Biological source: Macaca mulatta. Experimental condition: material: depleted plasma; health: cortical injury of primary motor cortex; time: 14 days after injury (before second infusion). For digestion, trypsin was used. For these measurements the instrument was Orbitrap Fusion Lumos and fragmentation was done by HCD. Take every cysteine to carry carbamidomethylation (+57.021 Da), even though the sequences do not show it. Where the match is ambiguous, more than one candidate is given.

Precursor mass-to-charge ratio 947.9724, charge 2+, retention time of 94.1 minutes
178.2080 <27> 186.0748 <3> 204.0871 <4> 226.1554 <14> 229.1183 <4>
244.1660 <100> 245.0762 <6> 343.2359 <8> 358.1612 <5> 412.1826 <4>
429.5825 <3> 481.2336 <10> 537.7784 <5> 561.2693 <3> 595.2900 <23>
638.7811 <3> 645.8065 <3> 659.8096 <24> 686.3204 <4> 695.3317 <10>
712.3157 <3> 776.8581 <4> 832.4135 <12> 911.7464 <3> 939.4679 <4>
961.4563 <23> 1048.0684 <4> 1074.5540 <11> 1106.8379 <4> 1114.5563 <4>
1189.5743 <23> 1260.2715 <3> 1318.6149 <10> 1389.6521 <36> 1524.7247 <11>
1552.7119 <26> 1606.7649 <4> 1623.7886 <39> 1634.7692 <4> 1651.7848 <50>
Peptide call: RPCFSALELDEAYVPK
Reliability: 99%
Molecular formula: C85H131N21O26S
Error: +0.4 ppm
Backbone bonds with an ion: 9 of 15
Measured neutral mass: 1893.930 Da
Residues the ladder does not order: R1-F4, S5-L7, P15-K16
Peak labels:
178.2080 <27>(unassigned) 186.0748 <3>(unassigned) 204.0871 <4>(unassigned) 226.1554 <14>(y2-H2O) 229.1183 <4>(LD internal)
244.1660 <100>(y2) 245.0762 <6>(DE internal) 343.2359 <8>(y3) 358.1612 <5>(ELD internal) 412.1826 <4>(unassigned)
429.5825 <3>(unassigned) 481.2336 <10>(b8++) 537.7784 <5>(b9++) 561.2693 <3>(b4) 595.2900 <23>(b10++)
638.7811 <3>(unassigned) 645.8065 <3>(unassigned) 659.8096 <24>(b11++) 686.3204 <4>(b12-H2O++) 695.3317 <10>(b12++)
712.3157 <3>(unassigned) 776.8581 <4>(b13++) 832.4135 <12>(b7) 911.7464 <3>(unassigned) 939.4679 <4>(prec-NH3++)
961.4563 <23>(b8) 1048.0684 <4>(unassigned) 1074.5540 <11>(b9) 1106.8379 <4>(unassigned) 1114.5563 <4>(unassigned)
1189.5743 <23>(b10) 1260.2715 <3>(unassigned) 1318.6149 <10>(b11) 1389.6521 <36>(b12) 1524.7247 <11>(a13)
1552.7119 <26>(b13) 1606.7649 <4>(unassigned) 1623.7886 <39>(y14-H2O) 1634.7692 <4>(b14-NH3) 1651.7848 <50>(b14)